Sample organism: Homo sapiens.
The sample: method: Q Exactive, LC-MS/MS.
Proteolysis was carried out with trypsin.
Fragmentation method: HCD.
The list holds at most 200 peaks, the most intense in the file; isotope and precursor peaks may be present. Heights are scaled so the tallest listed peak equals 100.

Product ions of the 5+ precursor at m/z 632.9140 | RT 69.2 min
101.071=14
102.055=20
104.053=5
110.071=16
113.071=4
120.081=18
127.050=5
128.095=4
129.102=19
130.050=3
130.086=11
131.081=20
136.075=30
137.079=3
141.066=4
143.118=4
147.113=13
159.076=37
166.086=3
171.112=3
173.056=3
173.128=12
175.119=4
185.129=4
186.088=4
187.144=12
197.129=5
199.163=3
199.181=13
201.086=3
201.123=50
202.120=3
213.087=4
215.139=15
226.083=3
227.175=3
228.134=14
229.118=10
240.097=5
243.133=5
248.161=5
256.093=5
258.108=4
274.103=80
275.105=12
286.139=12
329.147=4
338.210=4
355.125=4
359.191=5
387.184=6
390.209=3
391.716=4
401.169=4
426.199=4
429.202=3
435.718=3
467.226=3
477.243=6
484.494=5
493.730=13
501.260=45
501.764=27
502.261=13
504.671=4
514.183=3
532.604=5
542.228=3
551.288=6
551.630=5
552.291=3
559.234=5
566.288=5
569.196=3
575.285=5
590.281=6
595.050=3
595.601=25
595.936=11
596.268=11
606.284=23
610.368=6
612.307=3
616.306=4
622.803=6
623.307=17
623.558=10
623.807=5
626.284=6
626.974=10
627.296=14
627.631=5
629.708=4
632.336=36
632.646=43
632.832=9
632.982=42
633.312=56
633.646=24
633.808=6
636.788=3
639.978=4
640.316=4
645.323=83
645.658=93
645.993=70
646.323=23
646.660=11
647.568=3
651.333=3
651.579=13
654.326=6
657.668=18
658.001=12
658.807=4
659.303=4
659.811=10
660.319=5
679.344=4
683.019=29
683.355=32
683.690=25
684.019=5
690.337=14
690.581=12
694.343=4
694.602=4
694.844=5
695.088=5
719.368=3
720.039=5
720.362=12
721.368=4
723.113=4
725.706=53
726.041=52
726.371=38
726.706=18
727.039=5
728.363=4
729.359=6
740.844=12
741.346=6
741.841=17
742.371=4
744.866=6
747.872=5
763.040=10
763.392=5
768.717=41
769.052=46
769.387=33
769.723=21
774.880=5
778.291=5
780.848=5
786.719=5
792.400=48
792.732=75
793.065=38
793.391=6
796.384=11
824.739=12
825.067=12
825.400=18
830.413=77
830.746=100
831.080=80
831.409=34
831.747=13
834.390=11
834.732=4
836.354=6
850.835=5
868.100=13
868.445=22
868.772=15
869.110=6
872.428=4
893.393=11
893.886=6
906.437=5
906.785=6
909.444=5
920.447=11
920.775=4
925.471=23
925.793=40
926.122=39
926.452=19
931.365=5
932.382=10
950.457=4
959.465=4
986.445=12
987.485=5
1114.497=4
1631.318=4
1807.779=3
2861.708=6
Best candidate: TGDLGDINAEQLPGREHLNEPGTREGQTR
ID confidence: 0.99
Theoretical neutral mass: 3159.5293 Da | Mass error: +1.4 ppm | Explained intensity: 56% | Protein: Phospholipase A-2-activating protein (PLAA, Q9Y263) | Position in protein: 326-354 | Taxon: Homo sapiens
Fragment assignments:
mz,ion
830.746,y22+++ iso1
645.658,y17+++ iso1
645.323,y17+++
274.103,b3
831.080,y22+++ iso2
830.413,y22+++
792.732,y21+++ iso1
645.993,y17+++ iso2
725.706,y19+++
726.041,y19+++ iso1
201.123,internal DL-CO
792.400,y21+++
769.052,y20+++ iso1
501.260,y9++
768.717,y20+++
726.371,y19+++ iso2
793.065,y21+++ iso2
159.076,b2
831.409,y22+++ iso3
769.387,y20+++ iso2
683.355,y18+++ iso1
683.019,y18+++
501.764,y9++ iso1
683.690,y18+++ iso2
646.323,y17+++ iso3
769.723,y20+++ iso3
102.055,E immonium
131.081,a2
726.706,y19+++ iso3
110.071,H immonium
228.134,internal IN
101.071,Q immonium
502.261,y9++ iso2
868.100,y23+++
275.105,b3 iso1
286.139,internal GDL
986.445,b10
229.118,internal DL
622.803,y11++
729.359,y6-NH3
387.184,b4
590.281,y5
359.191,a4
747.872,y13++
256.093,b3-H2O
559.234,b6
684.019,y18+++ iso3
240.097,internal EQ-H2O
950.457,b18-NH3++
143.118,internal LG-CO
186.088,internal NA
401.169,internal DLGD
329.147,internal AEQ
258.108,internal EQ
175.119,y1
1114.497,b11
426.199,b5-H2O
141.066,b2-H2O
679.344,y12++
173.056,internal GD
171.112,internal LG
201.086,internal AE